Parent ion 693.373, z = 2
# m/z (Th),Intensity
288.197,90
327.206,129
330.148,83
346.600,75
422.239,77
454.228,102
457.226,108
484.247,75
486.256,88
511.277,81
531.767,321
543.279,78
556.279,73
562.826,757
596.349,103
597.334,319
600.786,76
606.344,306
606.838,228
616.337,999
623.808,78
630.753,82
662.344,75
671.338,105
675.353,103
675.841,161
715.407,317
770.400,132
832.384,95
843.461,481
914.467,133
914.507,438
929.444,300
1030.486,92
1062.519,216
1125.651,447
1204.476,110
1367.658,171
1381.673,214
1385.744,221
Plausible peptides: {"SSSPIAQVGAAELR": 0.90}
Calculated mass: 1384.7310 Da | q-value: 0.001 | Source protein: TonB-dependent receptor (CCNA_02910, A0A0H3CBS1) | Protein's organism: Caulobacter vibrioides | Specificity: one end was not made by the enzyme | Order not shown by the fragments: P4-I5, G9-R14
Matched peaks:
m/z 616.337: y6
m/z 715.407: y7
m/z 843.461: y8
m/z 422.239: y8²⁺
m/z 914.507: y9
m/z 562.826: y11²⁺
m/z 606.344: y12²⁺
m/z 543.279: b6
m/z 671.338: b7
m/z 770.400: b8
m/z 597.334: y12-H2O²⁺
m/z 454.228: b5-H2O
m/z 1385.744: parent

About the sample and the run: Source species: Caulobacter vibrioides NA1000. Caulobacter vibrioides strains with mutated or truncated PcoB (outer membrane copper transporter) and PcoA were compared by proteomics of periplasmic/outer membrane fractions. The study asks how the PcoB N-terminal domain affects PcoA and PcoB abundance and stability. Experimental condition: strain: NA1000; medium: PYE. The peptides result from digestion with trypsin. The mass spectrometer used for acquisition was timsTOF Pro.